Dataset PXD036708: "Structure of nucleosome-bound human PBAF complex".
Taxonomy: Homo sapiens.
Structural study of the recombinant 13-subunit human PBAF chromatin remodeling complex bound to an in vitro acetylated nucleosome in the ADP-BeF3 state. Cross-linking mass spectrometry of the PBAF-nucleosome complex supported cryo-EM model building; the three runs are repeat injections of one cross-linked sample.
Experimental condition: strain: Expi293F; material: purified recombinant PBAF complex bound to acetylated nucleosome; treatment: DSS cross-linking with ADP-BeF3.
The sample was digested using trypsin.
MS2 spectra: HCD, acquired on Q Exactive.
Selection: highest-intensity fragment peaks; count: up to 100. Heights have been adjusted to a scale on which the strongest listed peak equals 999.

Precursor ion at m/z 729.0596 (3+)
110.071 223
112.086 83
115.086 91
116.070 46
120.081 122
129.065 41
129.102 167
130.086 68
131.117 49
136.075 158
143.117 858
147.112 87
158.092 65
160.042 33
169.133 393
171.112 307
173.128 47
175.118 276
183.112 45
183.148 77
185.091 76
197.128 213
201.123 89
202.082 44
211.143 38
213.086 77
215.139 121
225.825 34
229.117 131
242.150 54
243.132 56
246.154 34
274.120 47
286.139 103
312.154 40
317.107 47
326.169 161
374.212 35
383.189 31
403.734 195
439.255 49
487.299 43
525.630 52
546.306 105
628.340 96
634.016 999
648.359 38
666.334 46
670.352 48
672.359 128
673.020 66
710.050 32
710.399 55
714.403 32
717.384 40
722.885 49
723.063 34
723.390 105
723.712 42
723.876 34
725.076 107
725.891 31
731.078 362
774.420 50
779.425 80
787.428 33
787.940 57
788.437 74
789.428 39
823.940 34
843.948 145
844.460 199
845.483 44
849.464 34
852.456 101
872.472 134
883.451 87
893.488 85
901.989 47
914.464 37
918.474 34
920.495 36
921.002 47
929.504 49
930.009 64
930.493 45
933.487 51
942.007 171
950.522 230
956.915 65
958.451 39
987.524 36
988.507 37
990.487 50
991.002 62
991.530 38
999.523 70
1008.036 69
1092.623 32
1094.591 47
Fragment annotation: 175.118 -> y1; 246.154 -> y2; 374.212 -> y3; 487.299 -> y4; 403.734 -> y6²⁺; 546.306 -> y8²⁺; 787.940 -> y12²⁺; 852.456 -> y13²⁺; 901.989 -> y14²⁺; 950.522 -> y15²⁺; 634.016 -> y15³⁺; 1008.036 -> y16²⁺; 672.359 -> y16³⁺; 710.050 -> y17³⁺; 171.112 -> b2; 286.139 -> b3; 383.189 -> b4; 158.092 -> y1-NH3; 789.428 -> y6-NH3; 918.474 -> y7-NH3; 666.334 -> y10-NH3²⁺; 722.885 -> y11-NH3²⁺; 779.425 -> y12-NH3²⁺; 843.948 -> y13-NH3²⁺; 893.488 -> y14-NH3²⁺; 942.007 -> y15-NH3²⁺; 999.523 -> y16-NH3²⁺; 143.117 -> a2; 723.063 -> prec-H2O³⁺; 723.390 -> prec-NH3³⁺; 312.154 -> int. DPV; 326.169 -> int. LDP; 439.255 -> int. PVEI; 112.086 -> imm R-NH3; 136.075 -> imm Y; 788.437 -> y12²⁺ isotope
Suggested sequence: GLDPVEILQEREYRLQAR
Confidence: 0.99
Also possible: none in contention
Elemental formula: C95H157N29O30; Theoretical neutral mass: 2184.1651 Da; Intensity explained: 51%; Bond coverage: 12 of 17; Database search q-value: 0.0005; Precursor neutral mass: 2184.157 Da